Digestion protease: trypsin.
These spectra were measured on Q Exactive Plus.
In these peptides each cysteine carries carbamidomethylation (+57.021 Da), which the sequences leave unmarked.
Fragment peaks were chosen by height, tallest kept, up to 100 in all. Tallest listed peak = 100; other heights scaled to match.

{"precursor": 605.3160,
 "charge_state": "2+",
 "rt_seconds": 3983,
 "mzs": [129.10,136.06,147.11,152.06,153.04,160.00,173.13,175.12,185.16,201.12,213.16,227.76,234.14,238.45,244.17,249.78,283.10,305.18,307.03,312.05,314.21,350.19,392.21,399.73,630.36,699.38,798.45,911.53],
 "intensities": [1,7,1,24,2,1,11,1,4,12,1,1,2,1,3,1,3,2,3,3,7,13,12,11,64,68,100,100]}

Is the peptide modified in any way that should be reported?
Yes, the peptide carries phosphorylation on S5.

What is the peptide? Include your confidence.
SILVS(+79.97)PTGLSR
Reliability: confident, 99%
Other possibilities: nothing close

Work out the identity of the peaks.
y1 (175.12), y6 (630.36), b2 (201.12), b3 (314.21), y7-98 (699.38), y7-98^2 (350.19), y8-98 (798.45), y8-98^2 (399.73), y9-98 (911.53), a2 (173.13), internal LV-28 (185.16), internal LV (213.16)

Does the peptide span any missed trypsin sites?
Count: 0.

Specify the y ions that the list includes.
y1 and y6.